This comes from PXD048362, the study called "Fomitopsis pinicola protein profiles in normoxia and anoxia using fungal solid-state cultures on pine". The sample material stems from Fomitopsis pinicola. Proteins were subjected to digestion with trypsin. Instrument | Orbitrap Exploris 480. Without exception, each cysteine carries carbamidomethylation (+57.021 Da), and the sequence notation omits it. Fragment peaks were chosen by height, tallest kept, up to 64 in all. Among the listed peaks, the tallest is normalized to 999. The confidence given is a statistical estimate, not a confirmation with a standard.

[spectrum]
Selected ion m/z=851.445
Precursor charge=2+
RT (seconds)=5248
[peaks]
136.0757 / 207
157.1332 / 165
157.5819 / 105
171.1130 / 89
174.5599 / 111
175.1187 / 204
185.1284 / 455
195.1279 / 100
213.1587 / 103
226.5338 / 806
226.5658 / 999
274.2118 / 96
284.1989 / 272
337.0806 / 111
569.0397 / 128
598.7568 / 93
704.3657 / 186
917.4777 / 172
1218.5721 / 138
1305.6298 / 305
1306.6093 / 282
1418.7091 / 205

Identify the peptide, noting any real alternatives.
IAVLSDADNVWTELR
Match probability: 99%

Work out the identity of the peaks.
y1 (175.1187), y5 (704.3657), y7 (917.4777), y10 (1218.5721), y11 (1305.6298), y12 (1418.7091), b2 (185.1284), b3 (284.1989), a2 (157.1332)

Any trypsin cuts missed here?
Count: 0.

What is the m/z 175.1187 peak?
The peak at m/z 175.1187 is the ion y1, which here means the last residue (R), charge 1+.